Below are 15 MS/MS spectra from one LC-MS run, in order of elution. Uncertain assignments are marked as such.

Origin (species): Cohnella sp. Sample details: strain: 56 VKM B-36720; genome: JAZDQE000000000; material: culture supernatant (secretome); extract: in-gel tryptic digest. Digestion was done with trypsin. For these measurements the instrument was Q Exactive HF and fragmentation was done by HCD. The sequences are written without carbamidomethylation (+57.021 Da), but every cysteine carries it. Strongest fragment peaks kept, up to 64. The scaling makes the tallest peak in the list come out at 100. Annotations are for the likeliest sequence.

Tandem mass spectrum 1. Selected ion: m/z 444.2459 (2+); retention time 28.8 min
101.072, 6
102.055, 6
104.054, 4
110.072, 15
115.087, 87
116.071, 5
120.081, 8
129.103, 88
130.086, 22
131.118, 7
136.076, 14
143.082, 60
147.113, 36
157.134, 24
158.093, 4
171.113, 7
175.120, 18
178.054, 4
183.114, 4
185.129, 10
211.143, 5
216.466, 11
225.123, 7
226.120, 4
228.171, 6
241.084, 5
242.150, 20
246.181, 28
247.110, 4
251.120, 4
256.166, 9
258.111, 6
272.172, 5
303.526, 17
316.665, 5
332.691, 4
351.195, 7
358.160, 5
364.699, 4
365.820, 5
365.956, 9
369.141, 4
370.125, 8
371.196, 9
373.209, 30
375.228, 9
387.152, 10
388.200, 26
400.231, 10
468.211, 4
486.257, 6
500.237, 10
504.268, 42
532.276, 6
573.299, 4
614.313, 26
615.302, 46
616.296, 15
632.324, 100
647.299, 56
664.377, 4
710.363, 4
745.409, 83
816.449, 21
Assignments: {"147.113": "y1", "246.181": "y2", "375.228": "y3", "504.268": "y4", "632.324": "y5", "316.665": "y5^2", "745.409": "y6", "373.209": "y6^2", "816.449": "y7", "143.082": "b2", "256.166": "b3", "129.103": "y1-18", "130.086": "y1-17", "486.257": "y4-18", "614.313": "y5-18", "615.302": "y5-17", "364.699": "y6-17^2", "115.087": "a2", "228.171": "a3", "157.134": "int(AI-28)", "185.129": "int(AI)", "242.150": "int(IQ)", "258.111": "int(QE)", "358.160": "int(EEV)", "369.141": "int(QEE-18)", "371.196": "int(IQE)", "387.152": "int(QEE)", "500.237": "int(IQEE)", "101.072": "Q immonium", "102.055": "E immonium"}
Sequences that fit:
#1 AAIQEEVK	0.99
Elemental formula: C38H66N10O14; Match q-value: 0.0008; Protein: Flagellin (KB449_35815, A0ABT6TU15)

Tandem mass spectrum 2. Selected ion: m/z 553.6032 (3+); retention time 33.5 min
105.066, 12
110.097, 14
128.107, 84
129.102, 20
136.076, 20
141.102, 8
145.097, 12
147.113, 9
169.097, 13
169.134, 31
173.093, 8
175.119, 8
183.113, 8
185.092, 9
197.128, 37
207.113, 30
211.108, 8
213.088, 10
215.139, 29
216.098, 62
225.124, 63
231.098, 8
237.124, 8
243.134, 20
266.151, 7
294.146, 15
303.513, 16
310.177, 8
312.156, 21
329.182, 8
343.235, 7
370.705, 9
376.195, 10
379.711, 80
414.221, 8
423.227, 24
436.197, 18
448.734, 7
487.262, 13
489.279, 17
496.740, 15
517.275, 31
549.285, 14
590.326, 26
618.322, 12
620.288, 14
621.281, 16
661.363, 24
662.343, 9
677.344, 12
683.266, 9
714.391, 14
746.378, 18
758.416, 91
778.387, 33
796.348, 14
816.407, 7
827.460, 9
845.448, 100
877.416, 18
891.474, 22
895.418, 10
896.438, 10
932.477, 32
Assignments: {"147.113": "y1", "620.288": "y5", "816.407": "y7", "173.093": "b2", "129.102": "y1-18", "145.097": "a2", "136.076": "Y immonium"}
Sequences that fit:
#1 ATYTYKDPVTQEDK	0.90
Elemental formula: C73H111N17O27; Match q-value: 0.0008; Protein: serine-type D-Ala-D-Ala carboxypeptidase (KB449_30670, A0ABT6TR75)

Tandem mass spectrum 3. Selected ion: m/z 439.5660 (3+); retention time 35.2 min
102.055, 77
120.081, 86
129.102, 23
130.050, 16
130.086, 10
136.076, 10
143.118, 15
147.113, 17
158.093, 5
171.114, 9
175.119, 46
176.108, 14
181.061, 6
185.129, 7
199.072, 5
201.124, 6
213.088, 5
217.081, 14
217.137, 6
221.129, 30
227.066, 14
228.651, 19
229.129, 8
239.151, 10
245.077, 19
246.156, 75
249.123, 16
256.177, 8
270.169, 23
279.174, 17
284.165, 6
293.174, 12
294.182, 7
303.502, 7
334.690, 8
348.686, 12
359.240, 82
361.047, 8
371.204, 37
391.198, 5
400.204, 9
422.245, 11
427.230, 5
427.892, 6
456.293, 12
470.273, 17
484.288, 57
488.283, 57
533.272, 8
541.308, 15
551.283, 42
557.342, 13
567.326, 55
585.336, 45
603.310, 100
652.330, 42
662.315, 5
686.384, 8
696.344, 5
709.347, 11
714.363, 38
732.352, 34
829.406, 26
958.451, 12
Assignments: {"175.119": "y1", "246.156": "y2", "359.240": "y3", "488.283": "y4", "603.310": "y5", "732.352": "y6", "256.177": "b2", "371.204": "b3", "484.288": "b4", "585.336": "b5", "293.174": "b5^2", "829.406": "b7", "958.451": "b8", "158.093": "y1-17", "229.129": "y2-17", "470.273": "y4-18", "239.151": "b2-17", "567.326": "b5-18", "284.165": "b5-18^2", "348.686": "b6-18^2", "456.293": "a4", "557.342": "a5", "185.129": "int(LA)", "217.081": "int(ED-28)", "227.066": "int(ED-18)", "245.077": "int(ED)", "102.055": "E immonium"}
Sequences that fit:
#1 VRDLTEDELAR	0.99
Elemental formula: C54H93N17O21; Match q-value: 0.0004

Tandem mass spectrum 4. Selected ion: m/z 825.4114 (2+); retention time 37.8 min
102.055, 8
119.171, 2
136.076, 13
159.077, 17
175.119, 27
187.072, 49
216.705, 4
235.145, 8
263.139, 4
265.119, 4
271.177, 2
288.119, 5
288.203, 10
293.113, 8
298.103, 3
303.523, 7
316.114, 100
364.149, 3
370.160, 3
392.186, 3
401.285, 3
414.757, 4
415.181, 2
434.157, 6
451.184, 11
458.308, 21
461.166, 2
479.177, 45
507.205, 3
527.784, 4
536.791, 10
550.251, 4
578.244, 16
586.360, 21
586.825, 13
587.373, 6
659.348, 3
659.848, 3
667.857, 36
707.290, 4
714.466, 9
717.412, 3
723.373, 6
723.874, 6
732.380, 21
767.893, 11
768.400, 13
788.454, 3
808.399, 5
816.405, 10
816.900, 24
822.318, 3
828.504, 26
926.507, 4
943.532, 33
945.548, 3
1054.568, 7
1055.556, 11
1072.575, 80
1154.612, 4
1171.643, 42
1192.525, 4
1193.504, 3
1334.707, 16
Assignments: {"175.119": "y1", "288.203": "y2", "401.285": "y3", "458.308": "y4", "714.466": "y6", "828.504": "y7", "414.757": "y7^2", "943.532": "y8", "1072.575": "y9", "536.791": "y9^2", "1171.643": "y10", "1334.707": "y11", "667.857": "y11^2", "732.380": "y12^2", "767.893": "y13^2", "187.072": "b2", "316.114": "b3", "479.177": "b4", "578.244": "b5", "707.290": "b6", "822.318": "b7", "271.177": "y2-17", "926.507": "y8-17", "1054.568": "y9-18", "1055.556": "y9-17", "527.784": "y9-18^2", "1154.612": "y10-17", "659.348": "y11-17^2", "723.373": "y12-18^2", "298.103": "b3-18", "461.166": "b4-18", "159.077": "a2", "288.119": "a3", "451.184": "a4", "550.251": "a5", "816.405": "p-18^2", "816.900": "p-17^2", "235.145": "int(YV-28)", "263.139": "int(YV)", "265.119": "int(EY-28)", "293.113": "int(EY)", "364.149": "int(AEY)", "507.205": "int(YVED)", "102.055": "E immonium", "136.076": "Y immonium", "659.848": "y11-17^2 13C", "723.874": "y12-18^2 13C", "768.400": "y13^2 13C"}
Sequences that fit:
#1 DAEYVEDNKQGLIR	0.99
Elemental formula: C70H112N20O26; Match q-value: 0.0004

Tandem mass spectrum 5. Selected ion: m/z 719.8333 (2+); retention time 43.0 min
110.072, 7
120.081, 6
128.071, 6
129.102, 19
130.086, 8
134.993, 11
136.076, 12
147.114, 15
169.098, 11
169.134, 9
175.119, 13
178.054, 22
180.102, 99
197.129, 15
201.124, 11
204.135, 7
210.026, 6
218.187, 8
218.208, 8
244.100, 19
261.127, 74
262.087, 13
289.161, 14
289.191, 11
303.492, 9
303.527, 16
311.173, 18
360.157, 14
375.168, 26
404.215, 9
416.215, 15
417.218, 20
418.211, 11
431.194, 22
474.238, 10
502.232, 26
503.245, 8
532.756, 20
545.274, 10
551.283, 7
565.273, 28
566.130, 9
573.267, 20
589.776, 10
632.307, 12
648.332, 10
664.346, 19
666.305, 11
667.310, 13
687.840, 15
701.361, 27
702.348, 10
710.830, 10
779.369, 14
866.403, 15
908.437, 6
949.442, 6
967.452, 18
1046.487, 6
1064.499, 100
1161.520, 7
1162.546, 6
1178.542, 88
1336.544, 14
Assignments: {"175.119": "y1", "289.161": "y2", "418.211": "y3", "565.273": "y4", "664.346": "y5", "779.369": "y6", "866.403": "y7", "967.452": "y8", "1064.499": "y9", "532.756": "y9^2", "1178.542": "y10", "589.776": "y10^2", "261.127": "b2", "375.168": "b3", "573.267": "b5", "949.442": "y8-18", "1046.487": "y9-18", "1161.520": "y10-17", "197.129": "b2-64", "311.173": "b3-64", "545.274": "a5", "687.840": "p-64^2", "710.830": "p-18^2", "262.087": "int(M(ox)N)", "120.081": "F immonium"}
Sequences that fit:
#1 LM(ox)NPTSDVFENR	0.99
Elemental formula: C60H95N17O22S; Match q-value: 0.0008; Protein: Homocysteine synthase (KB449_21880, A0ABT6TLA0)

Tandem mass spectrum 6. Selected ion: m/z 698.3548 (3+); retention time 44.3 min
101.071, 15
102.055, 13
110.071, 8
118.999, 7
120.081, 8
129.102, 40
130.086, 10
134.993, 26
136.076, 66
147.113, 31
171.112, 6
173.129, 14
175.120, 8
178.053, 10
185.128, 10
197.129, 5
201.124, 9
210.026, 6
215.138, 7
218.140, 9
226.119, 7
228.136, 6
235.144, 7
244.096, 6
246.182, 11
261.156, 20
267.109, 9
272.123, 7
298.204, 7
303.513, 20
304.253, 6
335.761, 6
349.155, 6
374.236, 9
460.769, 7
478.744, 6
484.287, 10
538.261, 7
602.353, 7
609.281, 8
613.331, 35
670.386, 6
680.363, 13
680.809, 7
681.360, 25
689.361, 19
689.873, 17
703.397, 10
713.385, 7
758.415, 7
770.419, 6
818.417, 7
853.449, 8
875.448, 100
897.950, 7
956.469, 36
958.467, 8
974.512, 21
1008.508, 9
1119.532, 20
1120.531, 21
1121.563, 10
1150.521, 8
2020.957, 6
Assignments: {"147.113": "y1", "261.156": "y2", "374.236": "y3", "602.353": "y5", "703.397": "y6", "818.417": "y7", "875.448": "y8", "974.512": "y9", "713.385": "b7", "770.419": "b8", "956.469": "b10", "478.744": "b10^2", "1119.532": "b11", "129.102": "y1-18", "130.086": "y1-17", "1120.531": "y10-17", "228.136": "int(IN)", "272.123": "int(AEA)", "102.055": "E immonium", "136.076": "Y immonium"}
Sequences that fit:
#1 LKEAEAAGADYVGDTDLINK	0.99
Elemental formula: C90H145N23O34; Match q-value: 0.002; Protein: Large ribosomal subunit protein uL1 (rplA, A0ABT6T9A1)

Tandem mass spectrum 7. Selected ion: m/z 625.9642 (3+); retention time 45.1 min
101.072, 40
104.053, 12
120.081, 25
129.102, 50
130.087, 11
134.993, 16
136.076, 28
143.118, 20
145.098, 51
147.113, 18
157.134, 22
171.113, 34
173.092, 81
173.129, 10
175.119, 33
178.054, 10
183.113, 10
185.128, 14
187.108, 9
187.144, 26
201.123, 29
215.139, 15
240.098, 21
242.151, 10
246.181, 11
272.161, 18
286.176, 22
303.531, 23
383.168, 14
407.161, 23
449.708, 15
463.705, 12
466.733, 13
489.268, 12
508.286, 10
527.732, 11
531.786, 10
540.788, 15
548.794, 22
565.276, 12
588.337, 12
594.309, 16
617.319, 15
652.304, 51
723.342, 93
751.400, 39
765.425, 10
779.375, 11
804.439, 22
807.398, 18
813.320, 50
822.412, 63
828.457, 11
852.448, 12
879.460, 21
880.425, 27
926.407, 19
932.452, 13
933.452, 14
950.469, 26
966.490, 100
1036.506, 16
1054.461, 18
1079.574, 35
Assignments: {"175.119": "y1", "565.276": "y4", "652.304": "y5", "723.342": "y6", "822.412": "y7", "950.469": "y8", "383.168": "b4", "813.320": "b8", "407.161": "b8^2", "926.407": "b9", "463.705": "b9^2", "1054.461": "b10", "527.732": "b10^2", "932.452": "y8-18", "933.452": "y8-17", "466.733": "y8-18^2", "101.072": "Q immonium", "104.053": "M immonium", "120.081": "F immonium"}
Sequences that fit:
#1 GTHSPSMDIQVASNFER	0.99
Elemental formula: C78H122N24O28S; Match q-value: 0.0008; Protein: Threonine synthase (thrC, A0ABT6TRQ8)

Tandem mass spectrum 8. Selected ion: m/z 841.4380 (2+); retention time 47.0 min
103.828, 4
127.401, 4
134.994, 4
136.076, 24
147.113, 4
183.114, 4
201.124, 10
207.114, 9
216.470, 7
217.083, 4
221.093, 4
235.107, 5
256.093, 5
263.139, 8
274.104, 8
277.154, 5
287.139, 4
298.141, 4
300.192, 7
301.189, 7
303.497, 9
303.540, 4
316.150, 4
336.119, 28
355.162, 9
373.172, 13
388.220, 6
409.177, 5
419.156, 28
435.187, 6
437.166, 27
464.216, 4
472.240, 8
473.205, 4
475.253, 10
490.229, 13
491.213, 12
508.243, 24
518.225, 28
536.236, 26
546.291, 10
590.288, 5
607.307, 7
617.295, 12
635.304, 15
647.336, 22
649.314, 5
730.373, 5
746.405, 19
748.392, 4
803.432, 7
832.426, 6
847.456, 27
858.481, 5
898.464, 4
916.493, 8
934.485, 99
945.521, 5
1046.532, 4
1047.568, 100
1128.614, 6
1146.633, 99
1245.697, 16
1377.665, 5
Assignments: {"147.113": "y1", "301.189": "y3", "388.220": "y4", "475.253": "y5", "546.291": "y6", "647.336": "y7", "746.405": "y8", "847.456": "y9", "934.485": "y10", "1047.568": "y11", "1146.633": "y12", "1245.697": "y13", "221.093": "b2", "336.119": "b3", "437.166": "b4", "536.236": "b5", "635.304": "b6", "748.392": "b7", "1128.614": "y12-18", "419.156": "b4-18", "518.225": "b5-18", "617.295": "b6-18", "730.373": "b7-18", "508.243": "a5", "607.307": "a6", "832.426": "p-18^2", "183.114": "int(TV-18)", "201.124": "int(TV)", "217.083": "int(DT)", "256.093": "int(GDT-18)", "274.104": "int(GDT)", "298.141": "int(DTV-18)", "300.192": "int(TVV)", "316.150": "int(DTV)", "373.172": "int(GDTV)", "136.076": "Y immonium"}
Sequences that fit:
#1 YGDTVVLSTVTASSGPK	0.99
Elemental formula: C73H120N18O27; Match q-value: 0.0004; Protein: Polyribonucleotide nucleotidyltransferase (pnp, A0ABT6TIN8)

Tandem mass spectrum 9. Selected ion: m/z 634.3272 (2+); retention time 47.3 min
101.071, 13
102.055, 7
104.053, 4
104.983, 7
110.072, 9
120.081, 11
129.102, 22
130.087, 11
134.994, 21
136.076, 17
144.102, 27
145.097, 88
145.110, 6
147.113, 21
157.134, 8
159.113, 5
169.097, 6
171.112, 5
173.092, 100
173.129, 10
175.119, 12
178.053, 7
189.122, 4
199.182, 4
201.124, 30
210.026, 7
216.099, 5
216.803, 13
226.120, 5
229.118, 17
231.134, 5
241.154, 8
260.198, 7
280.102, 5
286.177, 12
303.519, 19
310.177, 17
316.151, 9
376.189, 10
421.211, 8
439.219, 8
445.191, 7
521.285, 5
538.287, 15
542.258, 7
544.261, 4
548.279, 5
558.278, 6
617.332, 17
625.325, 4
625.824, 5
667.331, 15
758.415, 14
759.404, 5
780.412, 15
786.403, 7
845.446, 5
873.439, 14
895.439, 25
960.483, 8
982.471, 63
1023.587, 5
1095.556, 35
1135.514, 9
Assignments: {"147.113": "y1", "310.177": "y2", "439.219": "y3", "538.287": "y4", "667.331": "y5", "780.412": "y6", "895.439": "y7", "982.471": "y8", "1095.556": "y9", "548.279": "y9^2", "173.092": "b2", "286.177": "b3", "129.102": "y1-18", "130.087": "y1-17", "421.211": "y3-18", "145.097": "a2", "625.325": "p-18^2", "173.129": "int(LS-28)", "201.124": "int(LS)", "229.118": "int(DI)", "316.151": "int(LSD)", "445.191": "int(SDIE)", "102.055": "E immonium", "136.076": "Y immonium", "625.824": "p-18^2 13C"}
Sequences that fit:
#1 TALSDIEVEYK	0.99
Elemental formula: C56H90N12O21; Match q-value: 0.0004; Protein: Valine--tRNA ligase (valS, A0ABT6TDE8)

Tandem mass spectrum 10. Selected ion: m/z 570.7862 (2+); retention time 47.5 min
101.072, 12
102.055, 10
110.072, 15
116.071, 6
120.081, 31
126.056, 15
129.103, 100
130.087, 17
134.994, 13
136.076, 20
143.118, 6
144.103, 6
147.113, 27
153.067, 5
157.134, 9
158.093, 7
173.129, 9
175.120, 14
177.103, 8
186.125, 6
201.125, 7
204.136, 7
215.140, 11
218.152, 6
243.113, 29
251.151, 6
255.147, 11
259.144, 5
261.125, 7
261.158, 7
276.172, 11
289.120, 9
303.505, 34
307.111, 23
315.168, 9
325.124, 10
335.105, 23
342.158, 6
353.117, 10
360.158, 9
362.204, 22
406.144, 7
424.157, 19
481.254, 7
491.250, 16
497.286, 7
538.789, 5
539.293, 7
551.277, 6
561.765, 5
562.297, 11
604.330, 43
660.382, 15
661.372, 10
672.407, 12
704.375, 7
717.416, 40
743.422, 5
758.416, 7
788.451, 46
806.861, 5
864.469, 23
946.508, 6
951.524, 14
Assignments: {"147.113": "y1", "204.136": "y2", "261.158": "y3", "362.204": "y4", "491.250": "y5", "604.330": "y6", "717.416": "y7", "788.451": "y8", "951.524": "y9", "353.117": "b2", "424.157": "b3", "129.103": "y1-18", "130.087": "y1-17", "186.125": "y2-18", "289.120": "b2-64", "335.105": "b2-18", "360.158": "b3-64", "406.144": "b3-18", "325.124": "a2", "538.789": "p-64^2", "102.055": "E immonium", "136.076": "Y immonium"}
Sequences that fit:
#1 (ac)-M(ox)YAIIETGGK	0.99
Elemental formula: C50H81N11O17S; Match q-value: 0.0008; Protein: Large ribosomal subunit protein bL21 (rplU, A0ABT6TDL0)

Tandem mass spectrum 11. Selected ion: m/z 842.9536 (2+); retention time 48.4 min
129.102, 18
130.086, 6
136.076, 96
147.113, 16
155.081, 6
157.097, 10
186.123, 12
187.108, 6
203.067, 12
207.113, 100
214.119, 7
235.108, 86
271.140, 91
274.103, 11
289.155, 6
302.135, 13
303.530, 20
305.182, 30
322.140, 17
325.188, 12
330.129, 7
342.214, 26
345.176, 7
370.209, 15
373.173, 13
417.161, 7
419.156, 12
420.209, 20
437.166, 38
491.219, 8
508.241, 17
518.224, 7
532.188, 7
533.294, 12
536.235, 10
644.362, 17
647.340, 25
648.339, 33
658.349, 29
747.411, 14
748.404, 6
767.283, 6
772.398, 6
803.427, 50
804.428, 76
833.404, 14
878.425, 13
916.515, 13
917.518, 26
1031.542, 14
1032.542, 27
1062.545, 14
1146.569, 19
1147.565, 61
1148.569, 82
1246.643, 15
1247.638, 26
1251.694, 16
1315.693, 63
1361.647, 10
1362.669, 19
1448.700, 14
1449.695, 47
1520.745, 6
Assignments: {"147.113": "y1", "644.362": "y6", "878.425": "y8", "1062.545": "y10", "1315.693": "y13", "658.349": "y13^2", "157.097": "b2", "271.140": "b3", "370.209": "b4", "130.086": "y1-17", "1251.694": "y13-64", "129.102": "a2", "342.214": "a4"}
Sequences that fit:
#1 GVNVPGVAISM(ox)PGLTEK	0.45
#2 GVNVPGVAISM(ox)PGITEK	0.45

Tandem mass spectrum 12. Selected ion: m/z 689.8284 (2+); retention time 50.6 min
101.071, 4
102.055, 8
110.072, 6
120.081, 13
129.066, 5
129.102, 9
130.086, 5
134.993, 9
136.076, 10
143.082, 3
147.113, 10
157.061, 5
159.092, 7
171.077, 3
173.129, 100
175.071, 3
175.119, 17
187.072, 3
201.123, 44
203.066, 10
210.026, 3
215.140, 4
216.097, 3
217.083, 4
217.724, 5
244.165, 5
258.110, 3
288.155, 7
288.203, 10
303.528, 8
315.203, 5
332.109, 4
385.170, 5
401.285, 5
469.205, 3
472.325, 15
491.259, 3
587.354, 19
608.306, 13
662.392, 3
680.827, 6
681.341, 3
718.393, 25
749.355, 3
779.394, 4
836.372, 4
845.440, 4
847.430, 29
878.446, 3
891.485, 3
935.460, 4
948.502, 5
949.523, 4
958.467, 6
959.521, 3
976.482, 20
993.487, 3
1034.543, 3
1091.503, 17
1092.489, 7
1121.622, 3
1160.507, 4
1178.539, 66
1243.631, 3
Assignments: {"175.119": "y1", "288.203": "y2", "401.285": "y3", "472.325": "y4", "587.354": "y5", "718.393": "y6", "847.430": "y7", "976.482": "y8", "1091.503": "y9", "1178.539": "y10", "201.123": "b2", "288.155": "b3", "958.467": "y8-18", "385.170": "b4-18", "173.129": "a2", "680.827": "p-18^2", "175.071": "int(SD-28)", "187.072": "int(DA)", "203.066": "int(SD)", "332.109": "int(SDE)", "102.055": "E immonium"}
Sequences that fit:
#1 SLSDEEMDAIIR	0.99
Elemental formula: C56H95N15O23S; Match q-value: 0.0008; Protein: LTA synthase family protein (KB449_17475, A0ABT6TIU6)

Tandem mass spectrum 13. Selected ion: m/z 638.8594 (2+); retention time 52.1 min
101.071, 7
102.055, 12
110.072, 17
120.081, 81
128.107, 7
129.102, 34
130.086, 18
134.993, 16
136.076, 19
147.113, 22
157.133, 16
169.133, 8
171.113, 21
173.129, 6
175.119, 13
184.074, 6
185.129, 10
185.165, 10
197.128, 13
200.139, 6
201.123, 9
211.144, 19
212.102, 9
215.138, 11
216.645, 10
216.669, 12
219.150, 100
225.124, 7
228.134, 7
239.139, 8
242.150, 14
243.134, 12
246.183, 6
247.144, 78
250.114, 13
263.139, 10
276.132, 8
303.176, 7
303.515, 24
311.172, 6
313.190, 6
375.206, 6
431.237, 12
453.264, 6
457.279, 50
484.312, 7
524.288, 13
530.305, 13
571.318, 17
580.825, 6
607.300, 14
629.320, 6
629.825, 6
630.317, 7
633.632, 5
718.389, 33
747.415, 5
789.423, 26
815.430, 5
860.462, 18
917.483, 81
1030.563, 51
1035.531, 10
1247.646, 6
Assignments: {"147.113": "y1", "246.183": "y2", "457.279": "y4", "571.318": "y5", "718.389": "y6", "789.423": "y7", "860.462": "y8", "1030.563": "y10", "247.144": "b2", "917.483": "b9", "129.102": "y1-18", "130.086": "y1-17", "219.150": "a2", "171.113": "int(IG)", "212.102": "int(NP)", "242.150": "int(IGA)", "311.172": "int(PNV)", "120.081": "F immonium"}
Sequences that fit:
#1 FVIGAAFNPNVK	0.99
Elemental formula: C61H93N15O15; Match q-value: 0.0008; Protein: Bifunctional homocysteine S-methyltransferase/methylenetetrahydrofolate reductase (KB449_15690, A0ABT6TKT3)

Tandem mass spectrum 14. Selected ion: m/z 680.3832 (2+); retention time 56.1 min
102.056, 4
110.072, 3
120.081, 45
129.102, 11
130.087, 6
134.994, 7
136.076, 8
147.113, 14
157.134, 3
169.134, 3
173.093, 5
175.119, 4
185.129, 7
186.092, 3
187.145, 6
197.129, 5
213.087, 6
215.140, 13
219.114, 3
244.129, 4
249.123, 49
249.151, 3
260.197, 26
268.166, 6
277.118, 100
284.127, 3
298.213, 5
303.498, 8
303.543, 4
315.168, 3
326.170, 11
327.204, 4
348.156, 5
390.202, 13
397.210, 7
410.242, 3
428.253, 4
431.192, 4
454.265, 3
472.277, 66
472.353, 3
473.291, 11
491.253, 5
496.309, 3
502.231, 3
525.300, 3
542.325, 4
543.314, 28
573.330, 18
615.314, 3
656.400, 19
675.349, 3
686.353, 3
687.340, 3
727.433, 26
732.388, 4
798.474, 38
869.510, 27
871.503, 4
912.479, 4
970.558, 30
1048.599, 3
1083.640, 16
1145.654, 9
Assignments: {"147.113": "y1", "260.197": "y2", "472.277": "y4", "543.314": "y5", "656.400": "y6", "727.433": "y7", "798.474": "y8", "869.510": "y9", "970.558": "y10", "1083.640": "y11", "542.325": "y11^2", "277.118": "b2", "390.202": "b3", "491.253": "b4", "129.102": "y1-18", "130.087": "y1-17", "454.265": "y4-18", "525.300": "y5-18", "615.314": "b6-18", "686.353": "b7-18", "249.123": "a2", "157.134": "int(AL-28)", "173.093": "int(TA)", "185.129": "int(AL)", "187.145": "int(LT-28)", "197.129": "int(LT-18)", "213.087": "int(PD)", "215.140": "int(LT)", "244.129": "int(TAA)", "284.127": "int(APD)", "315.168": "int(TAAA)", "326.170": "int(PDI)", "327.204": "int(AAAL)", "397.210": "int(LAPD)", "102.056": "E immonium", "120.081": "F immonium"}
Sequences that fit:
#1 FELTAAALAPDIK	0.99
Elemental formula: C63H102N14O19; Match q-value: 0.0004; Protein: Argininosuccinate synthase (argG, A0ABT6TX54)

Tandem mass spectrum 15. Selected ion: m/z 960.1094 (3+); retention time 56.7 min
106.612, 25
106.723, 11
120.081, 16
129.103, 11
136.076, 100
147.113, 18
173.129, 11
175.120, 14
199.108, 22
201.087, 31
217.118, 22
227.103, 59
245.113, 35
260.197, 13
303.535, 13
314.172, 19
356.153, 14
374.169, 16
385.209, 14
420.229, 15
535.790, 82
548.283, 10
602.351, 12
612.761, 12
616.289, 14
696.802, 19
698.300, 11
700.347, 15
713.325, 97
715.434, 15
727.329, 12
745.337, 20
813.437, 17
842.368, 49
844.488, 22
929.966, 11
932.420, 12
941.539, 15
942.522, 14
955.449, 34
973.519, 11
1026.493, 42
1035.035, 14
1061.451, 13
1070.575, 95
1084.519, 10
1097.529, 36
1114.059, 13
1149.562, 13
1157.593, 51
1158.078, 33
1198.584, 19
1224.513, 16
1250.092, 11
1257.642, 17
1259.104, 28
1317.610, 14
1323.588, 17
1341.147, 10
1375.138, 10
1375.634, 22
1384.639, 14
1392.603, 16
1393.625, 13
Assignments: {"175.120": "y1", "713.325": "y5", "842.368": "y6", "955.449": "y7", "1026.493": "y8", "1097.529": "y9", "1317.610": "y11", "201.087": "b2", "314.172": "b3", "385.209": "b4", "616.289": "b7", "745.337": "b8", "1084.519": "b11", "727.329": "b8-18", "120.081": "F immonium", "136.076": "Y immonium"}
Sequences that fit:
#1 AEIASGSEPEIFNSEGYAALEPYYDR	0.99
Elemental formula: C128H184N30O46; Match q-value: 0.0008; Protein: Extracellular solute-binding protein (KB449_26640, A0ABT6TP79)